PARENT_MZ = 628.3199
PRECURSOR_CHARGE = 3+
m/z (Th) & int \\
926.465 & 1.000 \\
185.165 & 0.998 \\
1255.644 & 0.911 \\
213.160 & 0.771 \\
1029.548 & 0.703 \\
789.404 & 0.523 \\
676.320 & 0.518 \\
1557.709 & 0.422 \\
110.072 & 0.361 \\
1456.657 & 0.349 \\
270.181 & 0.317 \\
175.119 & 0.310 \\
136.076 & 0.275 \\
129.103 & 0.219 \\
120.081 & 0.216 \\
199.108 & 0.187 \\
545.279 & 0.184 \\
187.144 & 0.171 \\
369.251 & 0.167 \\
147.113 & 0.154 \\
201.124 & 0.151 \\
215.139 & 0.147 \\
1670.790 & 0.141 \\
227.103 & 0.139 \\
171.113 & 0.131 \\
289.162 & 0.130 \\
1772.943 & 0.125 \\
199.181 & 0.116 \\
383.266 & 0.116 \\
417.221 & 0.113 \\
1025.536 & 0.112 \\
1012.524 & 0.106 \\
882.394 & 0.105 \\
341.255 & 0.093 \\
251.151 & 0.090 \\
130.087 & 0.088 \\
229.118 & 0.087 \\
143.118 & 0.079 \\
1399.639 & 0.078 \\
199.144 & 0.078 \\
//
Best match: VLLTGGDDSVHLMQQGGR (firm)
Mods: none
Formula: C78H131N25O27S
Monoisotopic mass: 1881.9367 Da
Error: +0.6 ppm
Matched intensity: 58%
Cleavages seen: 12 of 17
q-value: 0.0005
Measured neutral mass: 1881.938 Da
Order not shown by the fragments: V1-L2, G6-S9
Peak assignments: imm(H) (110.072) | y(1) (175.119) | a(2) (185.165) | int(LT-CO) (187.144) | b(2) (213.160) | int(LT) (215.139) | int(HL) (251.151) | y(3) (289.162) | y(4) (417.221) | y(5) (545.279) | y(6) (676.320) | y(7) (789.404) | y(8) (926.465) | y(9) (1025.536) | y(13) (1399.639) | y(14) (1456.657) | y(15) (1557.709) | y(16) (1670.790)

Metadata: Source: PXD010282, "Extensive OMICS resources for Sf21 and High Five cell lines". Organisms in this study: Spodoptera frugiperda and Trichoplusia ni. Sample details: strain: Sf21; material: cells; extract: tryptic peptides, high pH reversed-phase prefractionated; method: MaxQuant Andromeda peak list, HCD FTMS. Proteolysis was carried out with trypsin. Processing: isotope clusters collapsed and converted to charge 1; other peaks left as measured.